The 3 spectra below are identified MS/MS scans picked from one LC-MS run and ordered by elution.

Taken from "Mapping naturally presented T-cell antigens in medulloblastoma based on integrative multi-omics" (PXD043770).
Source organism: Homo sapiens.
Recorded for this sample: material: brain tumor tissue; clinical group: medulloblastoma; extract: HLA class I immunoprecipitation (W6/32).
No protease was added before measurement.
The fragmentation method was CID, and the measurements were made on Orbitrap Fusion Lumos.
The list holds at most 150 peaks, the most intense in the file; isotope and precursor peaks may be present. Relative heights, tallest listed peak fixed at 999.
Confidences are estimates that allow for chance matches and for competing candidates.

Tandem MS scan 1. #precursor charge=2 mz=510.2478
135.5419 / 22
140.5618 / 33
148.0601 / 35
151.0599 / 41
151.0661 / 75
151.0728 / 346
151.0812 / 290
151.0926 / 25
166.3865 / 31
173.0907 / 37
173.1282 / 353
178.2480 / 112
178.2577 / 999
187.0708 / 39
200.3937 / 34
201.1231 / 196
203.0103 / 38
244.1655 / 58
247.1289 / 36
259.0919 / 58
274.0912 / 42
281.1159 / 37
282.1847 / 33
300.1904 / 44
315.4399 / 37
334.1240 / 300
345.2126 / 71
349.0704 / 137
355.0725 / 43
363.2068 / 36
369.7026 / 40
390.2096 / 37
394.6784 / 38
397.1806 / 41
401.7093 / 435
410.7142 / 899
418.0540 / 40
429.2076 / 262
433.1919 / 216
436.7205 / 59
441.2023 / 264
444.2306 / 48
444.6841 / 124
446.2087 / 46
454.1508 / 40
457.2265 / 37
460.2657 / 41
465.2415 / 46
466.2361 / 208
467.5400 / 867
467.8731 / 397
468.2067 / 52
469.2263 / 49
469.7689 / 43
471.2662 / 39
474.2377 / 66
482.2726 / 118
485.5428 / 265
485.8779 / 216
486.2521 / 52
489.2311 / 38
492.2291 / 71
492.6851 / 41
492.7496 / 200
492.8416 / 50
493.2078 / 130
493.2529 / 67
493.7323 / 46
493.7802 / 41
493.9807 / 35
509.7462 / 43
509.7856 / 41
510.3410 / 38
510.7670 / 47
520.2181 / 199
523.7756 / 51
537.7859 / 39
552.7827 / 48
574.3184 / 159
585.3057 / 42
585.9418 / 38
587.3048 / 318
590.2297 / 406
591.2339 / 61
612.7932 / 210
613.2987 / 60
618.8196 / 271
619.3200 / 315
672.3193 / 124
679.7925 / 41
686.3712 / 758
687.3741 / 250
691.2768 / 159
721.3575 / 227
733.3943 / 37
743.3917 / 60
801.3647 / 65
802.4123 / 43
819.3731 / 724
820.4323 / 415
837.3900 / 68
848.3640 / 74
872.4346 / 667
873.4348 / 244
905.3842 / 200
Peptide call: SLKEEVGEE (high)
Intensity explained: 28%
Fragment annotation: 148.06 (y1) | 173.13 (a2) | 201.12 (b2) | 259.09 (y2-H2O) | 334.12 (y3) | 433.19 (y4) | 436.72 (b8(2+)) | 486.25 (internal KEEV) | 587.30 (b5) | 686.37 (b6) | 687.37 (b6 iso1) | 691.28 (y6) | 743.39 (b7) | 801.36 (y7-H2O) | 819.37 (y7) | 872.43 (b8) | 873.43 (b8 iso1)

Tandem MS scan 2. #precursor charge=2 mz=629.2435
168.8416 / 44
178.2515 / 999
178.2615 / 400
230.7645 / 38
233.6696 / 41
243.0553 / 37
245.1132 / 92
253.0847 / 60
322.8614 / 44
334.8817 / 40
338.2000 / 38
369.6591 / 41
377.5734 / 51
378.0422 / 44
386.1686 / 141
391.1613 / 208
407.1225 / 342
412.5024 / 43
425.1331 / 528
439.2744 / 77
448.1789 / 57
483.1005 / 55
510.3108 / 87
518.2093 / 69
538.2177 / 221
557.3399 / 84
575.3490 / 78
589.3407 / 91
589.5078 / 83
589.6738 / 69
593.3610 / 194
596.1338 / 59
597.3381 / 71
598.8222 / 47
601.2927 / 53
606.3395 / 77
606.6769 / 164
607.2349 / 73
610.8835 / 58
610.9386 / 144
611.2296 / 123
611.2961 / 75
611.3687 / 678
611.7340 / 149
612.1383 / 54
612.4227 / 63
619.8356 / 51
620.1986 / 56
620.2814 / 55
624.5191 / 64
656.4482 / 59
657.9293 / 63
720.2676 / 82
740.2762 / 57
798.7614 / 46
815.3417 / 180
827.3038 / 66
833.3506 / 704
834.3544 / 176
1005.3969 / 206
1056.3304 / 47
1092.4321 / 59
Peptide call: SLDDSDSLGDSM[Oxidation] (high)
Intensity explained: 34%
Fragment annotation: 253.08 (y2) | 407.12 (y4-H2O) | 425.13 (y4) | 518.21 (b5) | 538.22 (y5) | 607.23 (y6-H2O) | 720.27 (b7) | 740.28 (y7) | 815.34 (b8-H2O) | 827.30 (y8) | 833.35 (b8) | 834.35 (b8 iso1) | 1005.40 (b10) | 1092.43 (b11)

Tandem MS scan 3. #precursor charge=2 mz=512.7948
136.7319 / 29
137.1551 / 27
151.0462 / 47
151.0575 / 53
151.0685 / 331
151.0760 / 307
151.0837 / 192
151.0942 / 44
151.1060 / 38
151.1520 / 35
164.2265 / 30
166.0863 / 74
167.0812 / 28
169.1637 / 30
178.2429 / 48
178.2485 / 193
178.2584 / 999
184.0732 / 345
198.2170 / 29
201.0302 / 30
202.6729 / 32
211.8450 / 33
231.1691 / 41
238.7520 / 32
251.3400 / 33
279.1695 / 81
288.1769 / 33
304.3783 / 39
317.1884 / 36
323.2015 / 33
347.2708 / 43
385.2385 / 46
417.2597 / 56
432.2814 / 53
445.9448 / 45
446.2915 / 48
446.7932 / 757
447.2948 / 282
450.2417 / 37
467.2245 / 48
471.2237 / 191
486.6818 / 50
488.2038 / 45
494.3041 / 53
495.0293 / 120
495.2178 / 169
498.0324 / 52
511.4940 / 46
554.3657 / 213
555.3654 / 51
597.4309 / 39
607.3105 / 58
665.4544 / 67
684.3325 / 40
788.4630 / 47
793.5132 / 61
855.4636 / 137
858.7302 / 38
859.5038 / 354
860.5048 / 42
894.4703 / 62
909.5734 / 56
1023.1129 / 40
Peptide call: KVLNVSFAF (fairly high)
Intensity explained: 15%
Fragment annotation: 166.09 (y1) | 471.22 (y4) | 554.37 (b5) | 555.37 (b5 iso1) | 684.33 (y6) | 788.46 (b7) | 859.50 (b8) | 860.50 (b8 iso1)